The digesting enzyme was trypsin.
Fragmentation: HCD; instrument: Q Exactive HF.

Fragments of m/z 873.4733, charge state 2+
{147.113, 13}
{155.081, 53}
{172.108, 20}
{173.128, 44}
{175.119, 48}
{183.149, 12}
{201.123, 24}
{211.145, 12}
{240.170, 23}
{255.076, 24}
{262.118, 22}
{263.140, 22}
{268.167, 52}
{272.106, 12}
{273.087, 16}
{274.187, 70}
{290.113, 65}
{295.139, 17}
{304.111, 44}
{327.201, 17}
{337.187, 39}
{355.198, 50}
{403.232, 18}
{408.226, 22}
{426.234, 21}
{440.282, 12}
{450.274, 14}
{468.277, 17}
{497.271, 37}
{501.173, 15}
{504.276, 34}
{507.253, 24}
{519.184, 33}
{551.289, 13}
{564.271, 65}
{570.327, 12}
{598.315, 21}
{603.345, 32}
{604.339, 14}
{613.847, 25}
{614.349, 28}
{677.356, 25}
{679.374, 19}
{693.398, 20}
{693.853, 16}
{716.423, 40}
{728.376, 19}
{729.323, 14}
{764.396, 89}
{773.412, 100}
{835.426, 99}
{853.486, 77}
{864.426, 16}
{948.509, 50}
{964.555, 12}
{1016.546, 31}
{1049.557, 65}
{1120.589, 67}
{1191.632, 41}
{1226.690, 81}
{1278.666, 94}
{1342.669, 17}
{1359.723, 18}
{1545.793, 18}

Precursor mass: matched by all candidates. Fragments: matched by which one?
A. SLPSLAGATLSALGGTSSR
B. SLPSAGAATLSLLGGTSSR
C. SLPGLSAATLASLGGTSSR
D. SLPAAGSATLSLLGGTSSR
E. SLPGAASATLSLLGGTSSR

C
The number of matched b and y ions is 11 for A, 7 for B, 15 for C, 8 for D and 10 for E.

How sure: 99%
Matched peaks: 773.412 y17^2+, 835.426 y9, 1278.666 y14, 764.396 y8, 1120.589 y12, 564.271 y6, 1049.557 y11, 155.081 internal PG, 268.167 internal LPG, 948.509 y10, 355.198 b4, 175.119 y1, 173.128 a2, 1191.632 y13, 337.187 b4-H2O, 497.271 internal PGLSAA, 677.356 y7, 507.253 y5, 201.123 b2, 426.234 internal PGLSA, 679.374 b8-H2O, 327.201 a4, 468.277 b5, 450.274 b5-H2O, 964.555 b11-H2O, 211.145 internal LP, 183.149 internal LP-CO